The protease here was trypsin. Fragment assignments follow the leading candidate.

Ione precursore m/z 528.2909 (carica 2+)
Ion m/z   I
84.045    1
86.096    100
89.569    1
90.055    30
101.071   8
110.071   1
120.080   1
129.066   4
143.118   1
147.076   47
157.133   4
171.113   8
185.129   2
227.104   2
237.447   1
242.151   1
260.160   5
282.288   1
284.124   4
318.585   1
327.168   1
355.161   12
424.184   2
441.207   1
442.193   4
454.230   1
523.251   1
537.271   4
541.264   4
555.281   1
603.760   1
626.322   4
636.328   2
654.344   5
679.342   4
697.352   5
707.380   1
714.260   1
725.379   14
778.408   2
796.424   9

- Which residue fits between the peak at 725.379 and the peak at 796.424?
  gap=71.045; residue=alanine (A); residue mass=71.037

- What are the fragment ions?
  immonium E-H2O: 84.045
immonium L/I: 86.096
y1: 90.055
y2-H2O: 129.066
internal LG-CO: 143.118
y2: 147.076
internal IA-CO: 157.133
internal LG: 171.113
internal IA: 185.129
internal PE: 227.104
y3-H2O: 242.151
y3: 260.160
internal PEG: 284.124
internal PEGA: 355.161
internal PEGAS: 442.193
b5: 454.230
b6-H2O: 523.251
b6: 541.264
internal PEGASI: 555.281
b7-H2O: 636.328
b7: 654.344
b8-H2O: 707.380
b8: 725.379
b9-H2O: 778.408
b9: 796.424

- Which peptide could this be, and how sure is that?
  VPEGASIAALGA
Match confidence: 99%

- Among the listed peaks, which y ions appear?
  y1, y2 and y3.